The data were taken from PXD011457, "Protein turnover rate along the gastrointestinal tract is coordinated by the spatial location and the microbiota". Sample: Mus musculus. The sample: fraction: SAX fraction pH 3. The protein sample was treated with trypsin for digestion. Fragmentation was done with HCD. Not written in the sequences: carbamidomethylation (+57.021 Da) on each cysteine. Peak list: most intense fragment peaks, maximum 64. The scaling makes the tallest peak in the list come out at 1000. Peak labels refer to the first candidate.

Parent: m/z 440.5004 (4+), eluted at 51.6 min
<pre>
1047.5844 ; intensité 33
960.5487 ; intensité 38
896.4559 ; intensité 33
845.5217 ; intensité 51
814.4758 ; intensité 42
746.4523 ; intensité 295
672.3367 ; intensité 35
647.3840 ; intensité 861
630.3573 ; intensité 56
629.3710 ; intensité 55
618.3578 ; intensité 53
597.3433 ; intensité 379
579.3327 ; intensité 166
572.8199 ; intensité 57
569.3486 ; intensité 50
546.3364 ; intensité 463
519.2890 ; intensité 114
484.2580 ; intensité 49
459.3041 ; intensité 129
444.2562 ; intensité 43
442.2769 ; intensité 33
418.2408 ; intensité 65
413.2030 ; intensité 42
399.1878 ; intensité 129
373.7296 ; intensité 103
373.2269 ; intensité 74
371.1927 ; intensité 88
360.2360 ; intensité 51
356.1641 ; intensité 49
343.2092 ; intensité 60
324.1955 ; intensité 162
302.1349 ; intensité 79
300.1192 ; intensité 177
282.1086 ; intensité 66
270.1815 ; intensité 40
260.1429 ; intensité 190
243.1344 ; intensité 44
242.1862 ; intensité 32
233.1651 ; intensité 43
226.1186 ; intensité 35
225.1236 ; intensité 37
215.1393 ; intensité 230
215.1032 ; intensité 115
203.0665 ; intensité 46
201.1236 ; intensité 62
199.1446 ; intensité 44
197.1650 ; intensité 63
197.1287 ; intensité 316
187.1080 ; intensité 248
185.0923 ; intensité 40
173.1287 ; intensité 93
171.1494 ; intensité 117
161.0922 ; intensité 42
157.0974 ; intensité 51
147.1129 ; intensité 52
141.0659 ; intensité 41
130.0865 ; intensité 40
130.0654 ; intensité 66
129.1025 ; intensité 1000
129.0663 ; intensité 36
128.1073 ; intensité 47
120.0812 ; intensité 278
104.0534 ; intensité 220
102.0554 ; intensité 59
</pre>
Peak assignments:
* 147.11 = y(1)
* 360.24 = y(3)
* 459.30 = y(4)
* 546.34 = y(5)
* 647.38 = y(6)
* 324.20 = y(6)^2+
* 746.45 = y(7)
* 373.73 = y(7)^2+
* 845.52 = y(8)
* 960.55 = y(9)
* 1047.58 = y(10)
* 572.82 = y(11)^2+
* 243.13 = b(2)
* 519.29 = b(14)^3+
* 129.10 = y(1)-H2O
* 130.09 = y(1)-NH3
* 187.11 = y(2)-NH3
* 343.21 = y(3)-NH3
* 442.28 = y(4)-NH3
* 630.36 = y(6)-NH3
* 225.12 = b(2)-H2O
* 356.16 = b(3)-H2O
* 484.26 = b(4)-H2O
* 597.34 = b(5)-H2O
* 896.46 = b(8)-H2O
* 102.06 = a(1)
* 215.14 = a(2)
* 157.10 = internal PS-CO
* 171.15 = internal VV-CO
* 173.13 = internal VT-CO
* 185.09 = internal PS
* 199.14 = internal VV
* 201.12 = internal VT
* 203.07 = internal SD
* 215.10 = internal DV
* 242.19 = internal KL
* 260.14 = internal MK
* 282.11 = internal PSD-H2O
* 300.12 = internal PSD
* 302.13 = internal SDV
* 373.23 = internal LMK
* 399.19 = internal PSDV
* 413.20 = internal LPSD
* 444.26 = internal TSVR
* 104.05 = immonium M
Putative IDs:
1. ELMKLPSDVVTSVRGK - 99%
Modified residues: none | Elemental formula: C76H135N21O24S | Calculated mass: 1757.9710 Da | Cleavages seen: 12 of 15 | Source protein: Ornithine aminotransferase, mitochondrial (Oat, P29758) | Taxon: Mus musculus | Neutral mass: 1757.972 Da